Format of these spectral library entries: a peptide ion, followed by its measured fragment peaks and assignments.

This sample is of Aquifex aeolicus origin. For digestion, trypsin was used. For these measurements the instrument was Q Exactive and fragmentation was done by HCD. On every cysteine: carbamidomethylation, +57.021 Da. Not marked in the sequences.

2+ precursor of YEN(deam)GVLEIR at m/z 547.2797
169.096, int 11 / 175.119, int 82 y1 / 191.117, int 19 /
202.086, int 82 / 215.066, int 32 / 215.139, int 47 int(LE-28) /
218.150, int 10 / 220.096, int 16 / 243.133, int 41 int(LE) /
244.130, int 16 / 247.107, int 20 / 265.118, int 570 a2 /
271.176, int 17 y2-17 / 272.124, int 25 int(N(deam)GV) / 288.203, int 154 y2 /
293.113, int 172 b2 / 315.202, int 25 y5(2+) / 337.152, int 13 /
355.161, int 57 / 358.162, int 10 / 383.155, int 38 /
405.740, int 22 / 408.139, int 13 b3 / 417.246, int 75 y3 /
476.236, int 22 / 514.248, int 11 / 530.329, int 178 y4 /
536.229, int 12 / 589.320, int 11 / 629.396, int 52 y5 /
639.243, int 10 / 656.434, int 10 / 686.419, int 254 y6 /
713.422, int 13 / 736.384, int 17 / 755.441, int 19 /
756.424, int 14 / 759.395, int 12 / 783.434, int 36 y7-18 /
784.421, int 76 y7-17 / 801.445, int 999 y7 / 810.470, int 40 /
851.414, int 71 / 874.410, int 20 / 912.477, int 70 y8-18 /
930.488, int 259 y8 / 980.451, int 33
Match confidence: confident

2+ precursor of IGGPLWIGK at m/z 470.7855
157.134, int 94 / 158.092, int 81 / 159.091, int 128 imm(W) /
171.112, int 242 b2 / 175.119, int 348 / 183.149, int 134 /
186.123, int 80 y2-18 / 197.128, int 361 / 199.180, int 192 /
200.139, int 75 a3 / 201.123, int 139 / 204.134, int 314 y2 /
211.145, int 74 / 215.139, int 491 / 217.133, int 240 /
225.122, int 98 / 228.134, int 91 b3 / 233.165, int 77 /
243.134, int 274 / 244.166, int 77 / 245.128, int 168 /
260.197, int 125 / 285.167, int 86 / 287.135, int 74 /
292.175, int 74 / 293.114, int 102 / 294.180, int 298 /
304.161, int 100 / 308.682, int 107 / 310.210, int 91 /
317.219, int 166 y3 / 325.185, int 72 b4 / 357.221, int 106 y6(2+) /
406.226, int 71 / 414.236, int 99 y8(2+) / 417.244, int 356 /
457.244, int 385 / 481.289, int 215 / 483.275, int 77 /
486.287, int 78 / 503.299, int 224 y4 / 511.267, int 233 /
530.331, int 423 / 543.354, int 149 / 568.278, int 243 /
579.328, int 82 / 583.349, int 464 / 586.285, int 539 /
596.357, int 101 a6 / 601.367, int 446 / 616.365, int 233 /
624.355, int 162 b6 / 644.351, int 439 / 680.318, int 92 /
681.370, int 72 / 699.369, int 304 / 730.414, int 110 /
764.435, int 134 / 770.453, int 254 y7 / 779.420, int 191 /
807.416, int 128 / 827.477, int 999 y8 / 850.468, int 108 /
878.458, int 149
Match confidence: confident

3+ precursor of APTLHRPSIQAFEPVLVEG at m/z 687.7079
159.076, int 86 / 169.133, int 198 int(PV-28) / 185.165, int 263 int(VL-28) /
187.071, int 782 y2-18 / 197.128, int 217 int(PV) / 201.124, int 112 int(SI) /
205.082, int 134 y2 / 213.160, int 126 int(VL) / 215.139, int 54 int(TL) /
227.102, int 76 int(EP) / 229.118, int 203 int(VE) / 245.077, int 49 /
246.182, int 53 / 300.155, int 106 / 304.150, int 80 y3 /
310.212, int 160 int(PVL) / 316.113, int 196 / 356.145, int 121 /
415.182, int 78 / 455.213, int 192 / 506.272, int 66 /
551.310, int 88 b10(2+) / 568.297, int 88 / 586.831, int 166 b11(2+) /
617.348, int 108 / 649.315, int 50 / 660.365, int 222 b12(2+) /
662.334, int 49 / 676.387, int 82 b6 / 710.886, int 61 /
724.885, int 999 b13(2+) / 730.436, int 170 / 733.370, int 126 /
759.425, int 58 / 760.432, int 58 / 773.412, int 457 b14(2+) /
796.440, int 53 / 808.947, int 145 / 809.450, int 160 /
813.943, int 54 b15-18(2+) / 814.444, int 107 / 822.945, int 761 b15(2+) /
846.456, int 135 / 859.483, int 183 / 865.490, int 58 /
869.454, int 61 / 872.511, int 67 / 873.510, int 132 /
879.490, int 252 b16(2+) / 885.493, int 52 / 897.411, int 79 /
909.466, int 54 / 959.539, int 149 / 961.511, int 196 /
1011.536, int 88 / 1026.442, int 51 / 1043.620, int 70 /
1047.538, int 76 / 1070.571, int 52 / 1104.557, int 206 /
1172.655, int 57 b11 / 1175.593, int 76 / 1319.723, int 63 b12 /
1448.763, int 234 b13
Match confidence: confident

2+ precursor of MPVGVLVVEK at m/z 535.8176
155.081, int 52 / 157.133, int 224 / 166.086, int 104 /
167.055, int 107 / 169.097, int 55 / 169.133, int 423 /
181.097, int 67 / 185.128, int 86 / 187.144, int 117 /
197.128, int 243 / 201.105, int 191 a2 / 201.123, int 175 /
215.139, int 100 / 229.099, int 111 b2 / 229.118, int 367 /
237.122, int 86 / 254.150, int 115 int(PVG) / 258.144, int 105 y2-18 /
262.151, int 65 / 268.166, int 70 / 270.180, int 93 int(GVL) /
276.155, int 115 y2 / 281.050, int 53 / 286.175, int 74 /
299.061, int 481 / 300.155, int 453 / 328.169, int 232 b3 /
344.976, int 48 / 353.218, int 99 int(PVGV) / 359.028, int 90 /
369.250, int 178 int(VGVL) / 371.191, int 68 / 375.223, int 176 y3 /
415.036, int 174 / 442.276, int 97 / 466.301, int 102 int(PVGVL) /
468.318, int 129 / 470.297, int 666 y9(2+) / 474.293, int 115 y4 /
480.273, int 76 / 560.313, int 70 / 565.370, int 140 int(PVGVLV) /
579.286, int 67 / 587.375, int 168 y5 / 597.352, int 99 /
603.348, int 63 / 628.380, int 48 / 645.392, int 49 /
664.439, int 67 / 673.402, int 94 / 686.438, int 58 y6 /
692.379, int 80 / 743.465, int 999 y7 / 774.436, int 95 /
786.489, int 50 / 791.449, int 66 / 817.478, int 80 /
824.461, int 72 / 842.534, int 513 y8 / 857.520, int 124 /
862.475, int 62 / 887.519, int 98 / 888.455, int 110 /
939.586, int 465 y9
Match confidence: confident

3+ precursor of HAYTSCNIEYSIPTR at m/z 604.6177
169.097, int 123 / 173.128, int 157 int(SI-28) / 175.119, int 148 y1 /
183.112, int 43 int(SI-18) / 183.148, int 39 int(IP-28) / 187.112, int 51 y3(2+) /
200.139, int 99 int(NI-28) / 201.123, int 92 int(SI) / 209.103, int 154 b2 /
211.144, int 90 int(IP) / 215.139, int 63 int(IE-28) / 223.109, int 52 /
228.134, int 49 int(NI) / 230.113, int 54 / 243.133, int 46 int(IE) /
265.118, int 51 int(YT) / 271.621, int 78 b5-18(2+) / 275.078, int 87 int(CN) /
282.180, int 219 / 306.131, int 98 / 324.228, int 54 /
343.143, int 68 / 351.635, int 75 b6-18(2+) / 354.155, int 80 b3-18 /
356.193, int 230 y3-17 / 367.270, int 113 / 372.162, int 160 b3 /
373.219, int 599 y3 / 395.265, int 156 / 417.664, int 44 b7(2+) /
451.695, int 45 / 455.204, int 84 b4-18 / 460.210, int 42 /
473.214, int 111 b4 / 474.209, int 96 b8(2+) / 486.302, int 163 y4 /
524.224, int 71 / 542.236, int 153 b5-18 / 560.247, int 211 b5 /
573.335, int 599 y5 / 611.261, int 36 / 629.269, int 101 /
645.354, int 158 / 679.852, int 53 / 702.267, int 51 b6-18 /
702.376, int 399 / 720.274, int 160 b6 / 736.398, int 999 y6 /
743.311, int 56 / 806.319, int 62 a7 / 815.462, int 409 /
816.312, int 49 b7-18 / 817.303, int 37 / 834.319, int 689 b7 /
847.430, int 159 y7-18 / 865.440, int 943 y7 / 919.407, int 40 a8 /
928.551, int 145 / 947.401, int 155 b8 / 978.519, int 78 y8 /
980.547, int 54 / 1041.635, int 102 / 1059.430, int 59 b9-17 /
1076.446, int 153 b9
Match confidence: confident

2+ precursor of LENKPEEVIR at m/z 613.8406
161.004, int 24 / 175.118, int 112 y1 / 204.134, int 45 /
209.091, int 41 / 214.087, int 63 / 215.139, int 137 a2 /
226.119, int 171 / 240.096, int 29 / 243.134, int 115 b2 /
243.142, int 108 / 244.093, int 33 int(EN) / 244.166, int 30 /
287.005, int 30 / 298.140, int 238 / 312.987, int 27 /
317.218, int 190 / 337.150, int 64 / 355.070, int 58 /
355.163, int 40 / 356.070, int 84 / 357.068, int 109 /
357.175, int 42 b3 / 381.629, int 25 / 383.228, int 75 /
387.274, int 44 y3 / 411.225, int 194 / 435.755, int 66 y7(2+) /
446.260, int 64 / 468.243, int 64 b4-17 / 484.264, int 42 y8-17(2+) /
486.258, int 41 / 492.778, int 109 y8(2+) / 517.302, int 56 /
557.300, int 29 y9(2+) / 571.921, int 30 / 581.758, int 41 /
596.337, int 98 / 605.330, int 81 precursor-17(2+) / 645.351, int 36 y5 /
682.115, int 30 / 742.408, int 999 y6 / 870.501, int 64 y7 /
932.408, int 76 / 967.522, int 50 y8-17 / 984.552, int 145 y8
Match confidence: confident